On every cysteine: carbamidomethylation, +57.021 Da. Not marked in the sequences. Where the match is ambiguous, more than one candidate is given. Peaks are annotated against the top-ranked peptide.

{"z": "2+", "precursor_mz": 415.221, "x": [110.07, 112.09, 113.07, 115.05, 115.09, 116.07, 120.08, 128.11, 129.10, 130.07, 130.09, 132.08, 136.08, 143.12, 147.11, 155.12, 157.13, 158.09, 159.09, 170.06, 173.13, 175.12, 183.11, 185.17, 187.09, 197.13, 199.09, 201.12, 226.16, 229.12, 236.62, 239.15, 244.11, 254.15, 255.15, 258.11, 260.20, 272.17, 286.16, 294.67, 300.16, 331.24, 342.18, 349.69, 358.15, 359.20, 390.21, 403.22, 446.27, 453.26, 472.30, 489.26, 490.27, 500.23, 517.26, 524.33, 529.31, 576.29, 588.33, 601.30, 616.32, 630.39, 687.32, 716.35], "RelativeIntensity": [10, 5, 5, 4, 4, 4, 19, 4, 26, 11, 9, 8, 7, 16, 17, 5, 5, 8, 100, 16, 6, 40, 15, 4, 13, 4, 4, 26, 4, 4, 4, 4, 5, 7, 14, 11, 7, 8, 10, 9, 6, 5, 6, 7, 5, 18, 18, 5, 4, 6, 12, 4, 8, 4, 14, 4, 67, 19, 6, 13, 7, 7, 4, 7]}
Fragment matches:
175.12,y1 +R
272.17,y2 +P
359.20,y3 +S
529.31,y5 +GI
115.05,b2 +GG
358.15,b4 +WG
158.09,y1-NH3
255.15,y2-NH3
342.18,y3-NH3
349.69,y6-NH3++
112.09,immonium R-NH3
159.09,immonium W
Leading candidate: GGWGISPR (very strong, 99%)
Mods: none | Calculated monoisotopic mass: 828.4242 Da | Explained intensity: 38% | Bond coverage: 6 of 7 | Precursor neutral mass: 828.427 Da | Residues whose order the peaks leave open: none

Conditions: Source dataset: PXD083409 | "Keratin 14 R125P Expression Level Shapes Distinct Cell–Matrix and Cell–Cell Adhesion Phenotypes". Taxon: Homo sapiens. Experimental condition: material: integrin adhesion complexes from keratinocytes; time: 72 h culture; extract: DTBP-crosslinked integrin adhesion complex isolation, in-gel trypsin digestion. Peptides were produced with trypsin as the protease. Recorded on Q Exactive HF.